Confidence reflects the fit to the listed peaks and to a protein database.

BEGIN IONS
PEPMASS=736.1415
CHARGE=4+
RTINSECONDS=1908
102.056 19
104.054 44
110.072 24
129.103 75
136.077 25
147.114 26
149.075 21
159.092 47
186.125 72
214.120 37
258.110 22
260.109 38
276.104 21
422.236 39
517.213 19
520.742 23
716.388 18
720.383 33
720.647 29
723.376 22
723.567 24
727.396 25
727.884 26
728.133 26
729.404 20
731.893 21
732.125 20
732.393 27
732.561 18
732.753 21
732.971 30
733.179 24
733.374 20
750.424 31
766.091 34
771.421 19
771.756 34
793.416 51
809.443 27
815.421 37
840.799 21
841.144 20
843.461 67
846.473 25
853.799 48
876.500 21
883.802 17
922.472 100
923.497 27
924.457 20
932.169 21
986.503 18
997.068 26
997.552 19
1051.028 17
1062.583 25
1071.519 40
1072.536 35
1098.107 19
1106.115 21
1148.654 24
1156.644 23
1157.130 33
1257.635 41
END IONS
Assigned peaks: y1 = 147.11, y18++ = 997.07, y20++ = 1106.12, y21++ = 1156.64, y21+++ = 771.42, b2 = 260.11, b4 = 517.21, y1-H2O = 129.10, parent-NH3++++ = 731.89, immonium E = 102.06, immonium M = 104.05, immonium H = 110.07, y21+++ 13C = 771.76
Sequences that fit: {"MQEQITAM[Oxidation]ELQNLREAIAAHTLSAKK": "tentative"}

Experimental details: The sample analysed here came from Acididesulfobacillus acetoxydans. Conditions of this sample: strain: DSM 29876; material: cells; medium: anoxic basal medium with glycerol and yeast extract; time: mid-exponential phase; treatment: sulfate as electron acceptor (20 mM sulfate). The proteins were cleaved with trypsin. The fragmentation method was HCD, and the measurements were made on Orbitrap Exploris 480.